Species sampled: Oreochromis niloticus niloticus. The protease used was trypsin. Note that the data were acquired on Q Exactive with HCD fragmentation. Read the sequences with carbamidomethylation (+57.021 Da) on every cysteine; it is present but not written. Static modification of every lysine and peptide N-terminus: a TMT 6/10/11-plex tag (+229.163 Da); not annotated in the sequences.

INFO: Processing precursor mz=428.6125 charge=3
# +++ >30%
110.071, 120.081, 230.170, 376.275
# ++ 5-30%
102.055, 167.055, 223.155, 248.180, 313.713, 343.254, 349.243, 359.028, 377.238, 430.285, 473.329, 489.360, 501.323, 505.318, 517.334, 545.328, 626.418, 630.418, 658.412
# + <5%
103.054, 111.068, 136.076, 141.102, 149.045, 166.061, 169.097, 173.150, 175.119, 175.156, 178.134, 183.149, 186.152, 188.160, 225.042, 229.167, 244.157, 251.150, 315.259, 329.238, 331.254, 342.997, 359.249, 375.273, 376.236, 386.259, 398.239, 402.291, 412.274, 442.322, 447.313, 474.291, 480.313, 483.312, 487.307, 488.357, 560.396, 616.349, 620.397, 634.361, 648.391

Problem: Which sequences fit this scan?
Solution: FPAIHIK
Confidence: 0.99
Runners-up: none found

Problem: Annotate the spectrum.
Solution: 110.07 [immonium H]; 120.08 [immonium F]; 141.10 [internal PA-CO]; 169.10 [internal PA]; 223.16 [internal IH-CO]; 230.17 [intact tag]; 251.15 [internal IH]; 313.71 [y3++]; 349.24 [a1]; 359.25 [y1-NH3]; 376.28 [y1]; 377.24 [b1]; 398.24 [b5++]; 474.29 [b2]; 489.36 [y2]; 517.33 [a3]; 545.33 [b3]; 626.42 [y3]; 630.42 [a4]; 658.41 [b4]

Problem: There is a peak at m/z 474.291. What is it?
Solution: Assignment for m/z 474.291: b2, i.e. the first 2 residues (FP), charge 1+.

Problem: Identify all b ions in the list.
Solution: b1, b2, b3, b4 and b5.

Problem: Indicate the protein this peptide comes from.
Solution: Si:dkey-26c10.5 (si:dkey-26c10.5, A0A669CZ94), residues 160 to 166.

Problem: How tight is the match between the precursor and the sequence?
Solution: The theoretical value, m/z 428.6129, yields a relative error of -0.8 ppm.